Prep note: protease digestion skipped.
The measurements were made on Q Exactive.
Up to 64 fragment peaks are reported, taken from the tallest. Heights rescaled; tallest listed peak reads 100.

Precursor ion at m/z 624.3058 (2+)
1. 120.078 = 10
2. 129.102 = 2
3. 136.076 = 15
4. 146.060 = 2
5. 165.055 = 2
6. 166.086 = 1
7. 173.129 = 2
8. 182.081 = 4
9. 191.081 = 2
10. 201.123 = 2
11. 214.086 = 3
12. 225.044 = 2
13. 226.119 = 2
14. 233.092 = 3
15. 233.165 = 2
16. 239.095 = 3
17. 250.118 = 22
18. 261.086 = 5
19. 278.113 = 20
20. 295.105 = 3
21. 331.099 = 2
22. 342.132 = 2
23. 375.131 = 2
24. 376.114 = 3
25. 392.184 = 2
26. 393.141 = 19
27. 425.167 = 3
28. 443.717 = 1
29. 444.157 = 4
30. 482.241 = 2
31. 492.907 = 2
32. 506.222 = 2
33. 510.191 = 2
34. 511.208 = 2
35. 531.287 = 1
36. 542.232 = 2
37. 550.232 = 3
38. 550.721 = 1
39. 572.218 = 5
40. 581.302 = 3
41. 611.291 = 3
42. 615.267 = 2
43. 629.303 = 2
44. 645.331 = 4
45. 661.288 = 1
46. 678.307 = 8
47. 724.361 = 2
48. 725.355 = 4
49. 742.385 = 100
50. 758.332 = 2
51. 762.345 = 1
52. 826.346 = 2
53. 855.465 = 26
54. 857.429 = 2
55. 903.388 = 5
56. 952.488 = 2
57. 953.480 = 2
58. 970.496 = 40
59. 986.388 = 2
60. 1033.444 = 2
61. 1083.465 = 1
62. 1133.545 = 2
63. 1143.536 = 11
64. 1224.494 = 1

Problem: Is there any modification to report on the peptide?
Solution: No modifications to list.

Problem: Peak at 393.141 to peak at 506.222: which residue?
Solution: The gap amounts to 113.081; the matching residue is leucine or isoleucine (L/I) at residue mass 113.084.

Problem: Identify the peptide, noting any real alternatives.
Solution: NYDLPNNREL
Chance of being right: 0.99
Not ruled out: nothing close

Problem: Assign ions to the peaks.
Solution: y4+ at 531.287, y5+ at 645.331, y6+ at 742.385, y7+ at 855.465, y8+ at 970.496, b2+ at 278.113, b3+ at 393.141, b4+ at 506.222, y6-NH3+ at 725.355, y8-H2O+ at 952.488, b2-NH3+ at 261.086, b3-H2O+ at 375.131, b3-NH3+ at 376.114, a2+ at 250.118, internal YDL at 392.184, internal PNNRE at 611.291, Imm-Y at 136.076

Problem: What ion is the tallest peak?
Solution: You are looking at y6+ at m/z 742.385, which corresponds to the last 6 residues (PNNREL), charge 1+.